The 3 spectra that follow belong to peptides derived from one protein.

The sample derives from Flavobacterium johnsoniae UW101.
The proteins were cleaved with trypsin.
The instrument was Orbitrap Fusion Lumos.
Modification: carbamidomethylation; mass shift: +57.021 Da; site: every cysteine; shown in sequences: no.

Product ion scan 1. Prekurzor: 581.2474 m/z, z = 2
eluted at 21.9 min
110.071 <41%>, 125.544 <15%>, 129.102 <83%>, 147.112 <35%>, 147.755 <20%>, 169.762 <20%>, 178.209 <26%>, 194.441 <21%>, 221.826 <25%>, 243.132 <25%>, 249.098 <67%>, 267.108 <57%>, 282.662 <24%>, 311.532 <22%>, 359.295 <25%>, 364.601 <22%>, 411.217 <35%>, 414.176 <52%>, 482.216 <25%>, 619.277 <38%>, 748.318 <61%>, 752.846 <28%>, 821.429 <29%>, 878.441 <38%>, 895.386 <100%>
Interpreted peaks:
* 482.216 = y3 +FCR
* 619.277 = y4 +H
* 748.318 = y5 +E
* 895.386 = y6 +F
* 267.108 = b2 +EH
* 414.176 = b3 +F
* 249.098 = b2-H2O
* 110.071 = immonium H
Ranking:
- EHFEHFCR	high, 99%

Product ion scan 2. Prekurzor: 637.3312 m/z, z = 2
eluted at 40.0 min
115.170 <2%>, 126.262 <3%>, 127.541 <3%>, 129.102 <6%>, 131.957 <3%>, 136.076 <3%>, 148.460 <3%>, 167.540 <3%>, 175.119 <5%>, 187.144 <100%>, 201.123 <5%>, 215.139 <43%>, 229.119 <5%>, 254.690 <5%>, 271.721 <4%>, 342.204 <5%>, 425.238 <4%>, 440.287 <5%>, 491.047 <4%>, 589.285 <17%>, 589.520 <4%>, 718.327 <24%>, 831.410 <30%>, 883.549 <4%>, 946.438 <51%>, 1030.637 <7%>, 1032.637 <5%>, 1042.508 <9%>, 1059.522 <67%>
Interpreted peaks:
* 175.119 = y1 +R
* 589.285 = y4 +NWN
* 718.327 = y5 +E
* 831.410 = y6 +L
* 946.438 = y7 +D
* 1059.522 = y8 +L
* 215.139 = b2 +TL
* 425.238 = b4-H2O
* 187.144 = a2
* 201.123 = int(LD-CO)
* 229.119 = int(LD)
* 342.204 = int(LLD)
Ranking:
- TLLDLENWNR	high, 99%

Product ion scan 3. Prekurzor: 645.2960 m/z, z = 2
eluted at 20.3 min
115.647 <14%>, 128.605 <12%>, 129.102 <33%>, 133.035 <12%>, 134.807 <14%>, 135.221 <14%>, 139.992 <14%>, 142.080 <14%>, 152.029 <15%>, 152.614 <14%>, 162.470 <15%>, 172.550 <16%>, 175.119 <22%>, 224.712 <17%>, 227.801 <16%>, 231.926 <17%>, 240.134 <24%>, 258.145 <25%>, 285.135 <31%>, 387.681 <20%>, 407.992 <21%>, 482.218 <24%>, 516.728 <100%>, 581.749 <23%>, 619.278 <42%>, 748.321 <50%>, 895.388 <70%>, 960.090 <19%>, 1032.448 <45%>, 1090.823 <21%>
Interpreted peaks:
* 175.119 = y1 +R
* 482.218 = y3 +FC
* 619.278 = y4 +H
* 748.321 = y5 +E
* 895.388 = y6 +F
* 1032.448 = y7 +H
* 516.728 = y7²⁺
* 258.145 = b2 +KE
* 240.134 = b2-H2O
* 285.135 = int(HF)
Ranking:
- KEHFEHFCR	high, 99%

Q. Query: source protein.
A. Chloramphenicol acetyltransferase (Fjoh_0863, A5FLL8).

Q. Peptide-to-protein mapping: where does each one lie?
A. TLLDLENWNR (3-12), KEHFEHFCR (13-21), EHFEHFCR (14-21).

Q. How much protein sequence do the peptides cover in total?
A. That is 19 of 210 residues, so 9%.